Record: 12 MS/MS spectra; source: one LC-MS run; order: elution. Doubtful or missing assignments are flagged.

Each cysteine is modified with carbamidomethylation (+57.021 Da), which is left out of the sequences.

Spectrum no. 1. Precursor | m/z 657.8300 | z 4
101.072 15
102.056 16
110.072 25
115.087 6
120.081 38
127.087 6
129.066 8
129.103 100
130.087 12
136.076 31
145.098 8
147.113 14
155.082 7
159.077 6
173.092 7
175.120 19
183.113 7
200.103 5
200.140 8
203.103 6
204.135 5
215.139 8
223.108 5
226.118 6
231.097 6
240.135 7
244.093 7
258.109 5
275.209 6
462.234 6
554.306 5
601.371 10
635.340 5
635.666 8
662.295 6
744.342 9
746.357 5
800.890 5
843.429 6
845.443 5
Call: KKDQVTAQEIFQDN[Deamidated]HEDGPTAKK, 55%; alternatively KKDQVTAQEIFQ[Deamidated]DNHEDGPTAKK, 30%
The site of the modification is ambiguous.
Neutral mass: 2627.291 Da
Peak labels (top candidate):
101.072 15 imm. Q
102.056 16 imm. E
110.072 25 imm. H
115.087 6 unassigned
120.081 38 imm. F
127.087 6 internal GP-CO
129.066 8 unassigned
129.103 100 b2²⁺
130.087 12 y1-NH3
136.076 31 unassigned
145.098 8 internal TA-CO
147.113 14 y1
155.082 7 internal GP
159.077 6 unassigned
173.092 7 internal TA
175.120 19 unassigned
183.113 7 unassigned
200.103 5 internal AQ
200.140 8 internal AK
203.103 6 unassigned
204.135 5 unassigned
215.139 8 unassigned
223.108 5 unassigned
226.118 6 unassigned
231.097 6 unassigned
240.135 7 unassigned
244.093 7 internal DQ
258.109 5 internal QE
275.209 6 y2
462.234 6 unassigned
554.306 5 unassigned
601.371 10 y6
635.340 5 unassigned
635.666 8 unassigned
662.295 6 y12-NH3²⁺
744.342 9 y13²⁺
746.357 5 unassigned
800.890 5 y14²⁺
843.429 6 unassigned
845.443 5 y8

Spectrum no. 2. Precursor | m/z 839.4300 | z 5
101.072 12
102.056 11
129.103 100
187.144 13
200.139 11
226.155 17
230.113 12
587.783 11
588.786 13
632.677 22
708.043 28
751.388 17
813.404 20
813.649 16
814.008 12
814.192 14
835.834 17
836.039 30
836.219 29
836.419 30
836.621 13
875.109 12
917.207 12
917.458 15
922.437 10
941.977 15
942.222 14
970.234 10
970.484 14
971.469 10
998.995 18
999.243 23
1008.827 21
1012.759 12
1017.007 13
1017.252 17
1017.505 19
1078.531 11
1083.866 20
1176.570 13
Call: KATQVGEKTPKDESANQEEPEARVPAQSESVRRPWEK picked at isotope +1, 60%
Neutral mass: 4192.114 Da (M+1 peak)
Peak labels:
101.072 12 imm. Q
102.056 11 imm. E
129.103 100 y1-H2O
187.144 13 unassigned
200.139 11 b2
226.155 17 unassigned
230.113 12 unassigned
587.783 11 unassigned
588.786 13 unassigned
632.677 22 y16³⁺
708.043 28 y18³⁺
751.388 17 unassigned
813.404 20 unassigned
813.649 16 unassigned
814.008 12 unassigned
814.192 14 unassigned
835.834 17 prec-NH3⁵⁺
836.039 30 prec-NH3⁵⁺ isotope
836.219 29 unassigned
836.419 30 unassigned
836.621 13 unassigned
875.109 12 b24³⁺
917.207 12 unassigned
917.458 15 unassigned
922.437 10 unassigned
941.977 15 unassigned
942.222 14 unassigned
970.234 10 unassigned
970.484 14 y25³⁺
971.469 10 b18²⁺
998.995 18 unassigned
999.243 23 unassigned
1008.827 21 y26³⁺
1012.759 12 unassigned
1017.007 13 unassigned
1017.252 17 unassigned
1017.505 19 unassigned
1078.531 11 unassigned
1083.866 20 y28³⁺
1176.570 13 unassigned

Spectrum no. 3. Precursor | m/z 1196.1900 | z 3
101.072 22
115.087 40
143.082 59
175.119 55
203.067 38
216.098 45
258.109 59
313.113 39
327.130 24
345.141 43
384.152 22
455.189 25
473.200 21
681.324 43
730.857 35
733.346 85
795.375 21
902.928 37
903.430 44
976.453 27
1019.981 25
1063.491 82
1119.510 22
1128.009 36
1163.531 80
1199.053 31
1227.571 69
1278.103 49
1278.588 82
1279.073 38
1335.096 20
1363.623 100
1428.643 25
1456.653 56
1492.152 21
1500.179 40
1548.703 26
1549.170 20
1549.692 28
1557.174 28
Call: AADSQNSGEGNTGAAESSFSQEVSREQQPSSASER picked at isotope +1, 90%
Monoisotopic mass: 3584.5483 Da | Matched intensity: 82% | Neutral mass: 3585.548 Da (M+1 peak)
Peak labels:
101.072 22 imm. Q
115.087 40 a2
143.082 59 b2
175.119 55 y1
203.067 38 internal DS
216.098 45 internal SQ
258.109 59 b3
313.113 39 unassigned
327.130 24 b4-H2O
345.141 43 b4
384.152 22 unassigned
455.189 25 b5-H2O
473.200 21 b5
681.324 43 y12²⁺
730.857 35 y13²⁺
733.346 85 y7
795.375 21 y14²⁺
902.928 37 y16²⁺
903.430 44 y16²⁺ isotope
976.453 27 y17²⁺
1019.981 25 y18²⁺
1063.491 82 y19²⁺
1119.510 22 y20-NH3²⁺
1128.009 36 y20²⁺
1163.531 80 y21²⁺
1199.053 31 y22²⁺
1227.571 69 y23²⁺
1278.103 49 y24²⁺
1278.588 82 unassigned
1279.073 38 unassigned
1335.096 20 y25²⁺
1363.623 100 y26²⁺
1428.643 25 unassigned
1456.653 56 y28²⁺
1492.152 21 unassigned
1500.179 40 y29²⁺
1548.703 26 unassigned
1549.170 20 unassigned
1549.692 28 unassigned
1557.174 28 y30²⁺

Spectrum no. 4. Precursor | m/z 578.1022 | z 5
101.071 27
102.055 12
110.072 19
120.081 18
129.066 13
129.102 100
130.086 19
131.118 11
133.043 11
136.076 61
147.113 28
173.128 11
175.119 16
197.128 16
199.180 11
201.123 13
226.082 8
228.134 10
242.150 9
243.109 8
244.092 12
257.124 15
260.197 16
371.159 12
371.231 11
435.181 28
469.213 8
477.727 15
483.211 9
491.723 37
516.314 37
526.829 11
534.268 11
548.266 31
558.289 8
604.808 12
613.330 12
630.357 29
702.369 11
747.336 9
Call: CKAEHDQLLLNYAKKESDLNGAQIK, 90%
Monoisotopic mass: 2885.4705 Da | Precursor error: +1.4 ppm | Matched intensity: 75% | Neutral mass: 2885.475 Da
Peak labels:
101.071 27 imm. Q
102.055 12 imm. E
110.072 19 imm. H
120.081 18 unassigned
129.066 13 internal GA
129.102 100 y1-H2O
130.086 19 y1-NH3
131.118 11 unassigned
133.043 11 a1
136.076 61 imm. Y
147.113 28 y1
173.128 11 unassigned
175.119 16 unassigned
197.128 16 unassigned
199.180 11 unassigned
201.123 13 unassigned
226.082 8 unassigned
228.134 10 internal LN
242.150 9 internal QL
243.109 8 internal NGA
244.092 12 internal DQ
257.124 15 internal GAQ
260.197 16 y2
371.159 12 unassigned
371.231 11 y3-NH3
435.181 28 b7²⁺
469.213 8 unassigned
477.727 15 unassigned
483.211 9 b8-NH3²⁺
491.723 37 b8²⁺
516.314 37 y5
526.829 11 unassigned
534.268 11 unassigned
548.266 31 b9²⁺
558.289 8 unassigned
604.808 12 b10²⁺
613.330 12 y6-NH3
630.357 29 y6
702.369 11 unassigned
747.336 9 unassigned

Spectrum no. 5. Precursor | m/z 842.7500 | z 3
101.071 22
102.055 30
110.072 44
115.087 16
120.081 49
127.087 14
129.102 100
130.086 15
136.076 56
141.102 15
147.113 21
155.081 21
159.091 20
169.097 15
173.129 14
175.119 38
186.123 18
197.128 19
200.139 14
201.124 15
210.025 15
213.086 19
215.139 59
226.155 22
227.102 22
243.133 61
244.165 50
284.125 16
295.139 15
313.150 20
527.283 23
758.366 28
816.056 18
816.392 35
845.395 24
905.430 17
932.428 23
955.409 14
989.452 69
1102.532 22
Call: EILPSQSGPAQDSLLGSSGSSGPEPK picked at isotope +1, 90%
Monoisotopic mass: 2524.2293 Da | Matched intensity: 55% | Neutral mass: 2525.228 Da (M+1 peak)
Peak labels:
101.071 22 imm. Q
102.055 30 a1
110.072 44 unassigned
115.087 16 unassigned
120.081 49 unassigned
127.087 14 unassigned
129.102 100 y1-H2O
130.086 15 y1-NH3
136.076 56 unassigned
141.102 15 unassigned
147.113 21 y1
155.081 21 unassigned
159.091 20 unassigned
169.097 15 unassigned
173.129 14 unassigned
175.119 38 unassigned
186.123 18 unassigned
197.128 19 unassigned
200.139 14 unassigned
201.124 15 unassigned
210.025 15 unassigned
213.086 19 unassigned
215.139 59 a2
226.155 22 y2-H2O
227.102 22 unassigned
243.133 61 b2
244.165 50 y2
284.125 16 internal GPE
295.139 15 internal PSQ-H2O
313.150 20 internal PSQ
527.283 23 y5
758.366 28 y8
816.056 18 unassigned
816.392 35 unassigned
845.395 24 y9
905.430 17 unassigned
932.428 23 y10
955.409 14 unassigned
989.452 69 y11
1102.532 22 y12

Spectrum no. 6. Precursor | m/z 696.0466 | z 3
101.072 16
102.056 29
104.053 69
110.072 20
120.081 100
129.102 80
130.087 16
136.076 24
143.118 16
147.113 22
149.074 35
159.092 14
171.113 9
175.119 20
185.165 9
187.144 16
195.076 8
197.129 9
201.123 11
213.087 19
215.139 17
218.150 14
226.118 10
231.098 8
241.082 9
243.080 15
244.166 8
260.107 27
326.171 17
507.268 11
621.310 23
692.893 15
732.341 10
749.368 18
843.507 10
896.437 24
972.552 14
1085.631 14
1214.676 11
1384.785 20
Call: MQETLVGLELENERLLAK, 90%
Monoisotopic mass: 2085.1140 Da | Precursor error: +1.9 ppm | Matched intensity: 46% | Neutral mass: 2085.118 Da
Peak labels:
101.072 16 imm. Q
102.056 29 imm. E
104.053 69 imm. M
110.072 20 unassigned
120.081 100 unassigned
129.102 80 y1-H2O
130.087 16 y1-NH3
136.076 24 unassigned
143.118 16 unassigned
147.113 22 y1
149.074 35 unassigned
159.092 14 unassigned
171.113 9 unassigned
175.119 20 unassigned
185.165 9 unassigned
187.144 16 unassigned
195.076 8 unassigned
197.129 9 unassigned
201.123 11 y2-NH3
213.087 19 unassigned
215.139 17 unassigned
218.150 14 y2
226.118 10 unassigned
231.098 8 unassigned
241.082 9 unassigned
243.080 15 b2-NH3
244.166 8 unassigned
260.107 27 b2
326.171 17 unassigned
507.268 11 unassigned
621.310 23 unassigned
692.893 15 y12²⁺
732.341 10 unassigned
749.368 18 unassigned
843.507 10 y7
896.437 24 unassigned
972.552 14 y8
1085.631 14 y9
1214.676 11 y10
1384.785 20 y12

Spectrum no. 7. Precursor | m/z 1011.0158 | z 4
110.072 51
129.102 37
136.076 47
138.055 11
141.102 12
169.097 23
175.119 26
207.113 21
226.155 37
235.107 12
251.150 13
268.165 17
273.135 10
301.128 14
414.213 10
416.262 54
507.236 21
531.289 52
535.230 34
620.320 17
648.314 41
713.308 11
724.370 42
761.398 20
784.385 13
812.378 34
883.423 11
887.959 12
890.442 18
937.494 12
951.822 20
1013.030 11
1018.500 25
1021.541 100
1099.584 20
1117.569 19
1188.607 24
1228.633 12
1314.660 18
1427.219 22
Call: AYYHLLEQVAPKGDEEGVPAVVIDMSGLREKDDIQR, 99%
Monoisotopic mass: 4040.0313 Da | Precursor error: +0.7 ppm | Matched intensity: 88% | Neutral mass: 4040.034 Da
Peak labels:
110.072 51 imm. H
129.102 37 unassigned
136.076 47 imm. Y
138.055 11 unassigned
141.102 12 internal AP-CO
169.097 23 internal AP
175.119 26 y1
207.113 21 a2
226.155 37 internal PK
235.107 12 b2
251.150 13 internal HL
268.165 17 internal VAP
273.135 10 internal YH-CO
301.128 14 internal YH
414.213 10 internal YHL
416.262 54 y3
507.236 21 a4
531.289 52 y4
535.230 34 b4
620.320 17 a5
648.314 41 b5
713.308 11 unassigned
724.370 42 y12²⁺
761.398 20 b6
784.385 13 unassigned
812.378 34 unassigned
883.423 11 unassigned
887.959 12 y15²⁺
890.442 18 b7
937.494 12 y16²⁺
951.822 20 y26³⁺
1013.030 11 y18-NH3²⁺
1018.500 25 b8
1021.541 100 y18²⁺
1099.584 20 y20²⁺
1117.569 19 b9
1188.607 24 b10
1228.633 12 y22²⁺
1314.660 18 y24²⁺
1427.219 22 y26²⁺

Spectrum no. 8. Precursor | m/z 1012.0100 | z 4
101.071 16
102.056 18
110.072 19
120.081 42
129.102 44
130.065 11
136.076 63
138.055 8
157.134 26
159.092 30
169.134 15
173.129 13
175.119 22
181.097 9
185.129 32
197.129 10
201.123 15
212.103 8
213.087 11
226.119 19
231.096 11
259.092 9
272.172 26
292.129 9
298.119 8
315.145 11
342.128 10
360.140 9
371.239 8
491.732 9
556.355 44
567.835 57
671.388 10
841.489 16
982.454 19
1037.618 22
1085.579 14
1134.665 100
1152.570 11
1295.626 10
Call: LAEPQLREENDLGLFGYWQTEEYQPPVAVDGKVPR picked at isotope +1, 90%
Monoisotopic mass: 4043.0065 Da | Matched intensity: 78% | Neutral mass: 4044.011 Da (M+1 peak)
Peak labels:
101.071 16 imm. Q
102.056 18 imm. E
110.072 19 unassigned
120.081 42 imm. F
129.102 44 unassigned
130.065 11 unassigned
136.076 63 imm. Y
138.055 8 unassigned
157.134 26 a2
159.092 30 imm. W
169.134 15 internal PV-CO
173.129 13 unassigned
175.119 22 y1
181.097 9 unassigned
185.129 32 b2
197.129 10 internal PV
201.123 15 unassigned
212.103 8 unassigned
213.087 11 internal TE-H2O
226.119 19 internal PQ
231.096 11 internal TE
259.092 9 internal EE
272.172 26 y2
292.129 9 internal YQ
298.119 8 unassigned
315.145 11 internal WQ
342.128 10 internal TEE-H2O
360.140 9 internal TEE
371.239 8 y3
491.732 9 unassigned
556.355 44 y5
567.835 57 y11²⁺
671.388 10 y6
841.489 16 y8
982.454 19 unassigned
1037.618 22 y10
1085.579 14 unassigned
1134.665 100 y11
1152.570 11 unassigned
1295.626 10 b11

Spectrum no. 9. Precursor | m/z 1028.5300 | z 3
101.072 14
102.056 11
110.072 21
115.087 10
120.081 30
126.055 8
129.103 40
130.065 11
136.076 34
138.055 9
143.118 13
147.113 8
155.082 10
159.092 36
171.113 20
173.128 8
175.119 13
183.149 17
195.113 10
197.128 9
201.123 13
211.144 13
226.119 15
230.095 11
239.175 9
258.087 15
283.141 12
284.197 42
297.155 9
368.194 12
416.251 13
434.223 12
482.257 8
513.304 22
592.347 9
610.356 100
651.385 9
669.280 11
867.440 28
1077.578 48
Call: GLLLPAGAAPGQQEESWGGSVPLPCPPPATK picked at isotope +1, 90%
Monoisotopic mass: 3081.5594 Da | Matched intensity: 73% | Neutral mass: 3082.568 Da (M+1 peak)
Peak labels:
101.072 14 imm. Q
102.056 11 imm. E
110.072 21 unassigned
115.087 10 unassigned
120.081 30 unassigned
126.055 8 unassigned
129.103 40 y1-H2O
130.065 11 unassigned
136.076 34 unassigned
138.055 9 unassigned
143.118 13 a2
147.113 8 y1
155.082 10 internal PG
159.092 36 imm. W
171.113 20 b2
173.128 8 unassigned
175.119 13 unassigned
183.149 17 internal LP-CO
195.113 10 internal PP
197.128 9 internal VP
201.123 13 unassigned
211.144 13 internal LP
226.119 15 internal PAG
230.095 11 unassigned
239.175 9 unassigned
258.087 15 unassigned
283.141 12 internal PGQ
284.197 42 b3
297.155 9 internal PAGA
368.194 12 internal PAGAA
416.251 13 y4
434.223 12 y8²⁺
482.257 8 y9-NH3²⁺
513.304 22 y5
592.347 9 y6-H2O
610.356 100 y6
651.385 9 unassigned
669.280 11 internal PGQQEE
867.440 28 y8
1077.578 48 y10

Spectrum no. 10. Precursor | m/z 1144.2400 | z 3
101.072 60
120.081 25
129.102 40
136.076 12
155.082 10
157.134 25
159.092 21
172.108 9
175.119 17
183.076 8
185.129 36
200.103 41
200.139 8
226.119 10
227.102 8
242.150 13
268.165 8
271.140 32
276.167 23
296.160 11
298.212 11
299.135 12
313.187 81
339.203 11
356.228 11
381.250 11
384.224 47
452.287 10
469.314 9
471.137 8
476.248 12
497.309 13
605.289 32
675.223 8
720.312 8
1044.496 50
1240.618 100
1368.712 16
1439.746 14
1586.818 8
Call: LAQALQEDDFGVAWVEAFAKPVPQVDEAETR picked at isotope +1, 90%
Monoisotopic mass: 3428.6888 Da | Matched intensity: 82% | Neutral mass: 3429.698 Da (M+1 peak)
Peak labels:
101.072 60 imm. Q
120.081 25 imm. F
129.102 40 unassigned
136.076 12 unassigned
155.082 10 unassigned
157.134 25 a2
159.092 21 imm. W
172.108 9 internal AQ-CO
175.119 17 y1
183.076 8 unassigned
185.129 36 b2
200.103 41 internal AQ
200.139 8 internal AK
226.119 10 internal PQ
227.102 8 unassigned
242.150 13 internal LQ
268.165 8 unassigned
271.140 32 internal AQA
276.167 23 y2
296.160 11 b3-NH3
298.212 11 unassigned
299.135 12 unassigned
313.187 81 b3
339.203 11 unassigned
356.228 11 a4
381.250 11 unassigned
384.224 47 b4
452.287 10 unassigned
469.314 9 a5
471.137 8 unassigned
476.248 12 y4
497.309 13 b5
605.289 32 y5
675.223 8 unassigned
720.312 8 y6
1044.496 50 y9
1240.618 100 y11
1368.712 16 y12
1439.746 14 y13
1586.818 8 y14

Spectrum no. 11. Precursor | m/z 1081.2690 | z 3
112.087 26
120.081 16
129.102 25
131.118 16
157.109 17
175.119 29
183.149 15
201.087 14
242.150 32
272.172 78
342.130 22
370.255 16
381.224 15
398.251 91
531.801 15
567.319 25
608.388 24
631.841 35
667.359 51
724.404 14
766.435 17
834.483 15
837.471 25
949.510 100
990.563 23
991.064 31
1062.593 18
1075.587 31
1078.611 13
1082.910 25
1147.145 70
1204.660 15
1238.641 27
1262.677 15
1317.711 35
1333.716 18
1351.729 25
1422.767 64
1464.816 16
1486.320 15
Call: LQRPLPEDLAEALASGVILCQLANQLRPR, 90%
Monoisotopic mass: 3240.7765 Da | Precursor error: +2.7 ppm | Matched intensity: 89% | Neutral mass: 3240.785 Da
Peak labels:
112.087 26 imm. R-NH3
120.081 16 unassigned
129.102 25 unassigned
131.118 16 unassigned
157.109 17 y1-H2O
175.119 29 y1
183.149 15 unassigned
201.087 14 internal AE
242.150 32 b2
272.172 78 y2
342.130 22 internal PED
370.255 16 a3
381.224 15 b3-NH3
398.251 91 b3
531.801 15 b9²⁺
567.319 25 b10²⁺
608.388 24 b5
631.841 35 b11²⁺
667.359 51 b12²⁺
724.404 14 unassigned
766.435 17 y6-NH3
834.483 15 b7
837.471 25 y7-NH3
949.510 100 b8
990.563 23 y18²⁺
991.064 31 y18²⁺ isotope
1062.593 18 b9
1075.587 31 prec-NH3³⁺
1078.611 13 y9-NH3
1082.910 25 unassigned
1147.145 70 y21²⁺
1204.660 15 y22²⁺
1238.641 27 y10-NH3
1262.677 15 b11
1317.711 35 y24²⁺
1333.716 18 b12
1351.729 25 y11-NH3
1422.767 64 y26²⁺
1464.816 16 y12-NH3
1486.320 15 unassigned

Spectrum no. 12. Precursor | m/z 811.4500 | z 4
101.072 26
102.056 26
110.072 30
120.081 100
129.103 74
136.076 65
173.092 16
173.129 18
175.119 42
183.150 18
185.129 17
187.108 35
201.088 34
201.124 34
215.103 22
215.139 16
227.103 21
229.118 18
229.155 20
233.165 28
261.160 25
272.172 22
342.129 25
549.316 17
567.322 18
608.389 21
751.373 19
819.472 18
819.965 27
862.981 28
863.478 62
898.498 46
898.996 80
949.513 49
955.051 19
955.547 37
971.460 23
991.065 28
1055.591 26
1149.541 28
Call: LQRPLPEDLAEALASGVILCQLAN[Deamidated]QLRPR, 45%; alternatively LQRPLPEDLAEALASGVILCQ[Deamidated]LANQLRPR, 20%; alternatively LQRPLPEDLAEALASGVILCQLANQ[Deamidated]LRPR, 20%
The site of the modification is ambiguous.
Neutral mass: 3241.771 Da
Peak labels (top candidate):
101.072 26 imm. Q
102.056 26 imm. E
110.072 30 unassigned
120.081 100 unassigned
129.103 74 unassigned
136.076 65 unassigned
173.092 16 unassigned
173.129 18 unassigned
175.119 42 y1
183.150 18 unassigned
185.129 17 unassigned
187.108 35 unassigned
201.088 34 unassigned
201.124 34 unassigned
215.103 22 unassigned
215.139 16 unassigned
227.103 21 unassigned
229.118 18 unassigned
229.155 20 unassigned
233.165 28 unassigned
261.160 25 unassigned
272.172 22 y2
342.129 25 internal PED
549.316 17 unassigned
567.322 18 b10²⁺
608.389 21 b5
751.373 19 unassigned
819.472 18 unassigned
819.965 27 y14²⁺
862.981 28 unassigned
863.478 62 y15²⁺
898.498 46 unassigned
898.996 80 y16²⁺
949.513 49 b8
955.051 19 unassigned
955.547 37 y17²⁺
971.460 23 unassigned
991.065 28 y18²⁺
1055.591 26 unassigned
1149.541 28 unassigned

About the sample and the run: The origin of the sample is Homo sapiens. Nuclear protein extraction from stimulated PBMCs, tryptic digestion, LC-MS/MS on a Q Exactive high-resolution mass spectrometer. Recorded for this sample: material: peripheral blood mononuclear cells; treatment: inflammatory stimulation; extract: nuclear proteins; method: Q Exactive LC-MS/MS. Digestion enzyme: trypsin. Peptides were fragmented with HCD.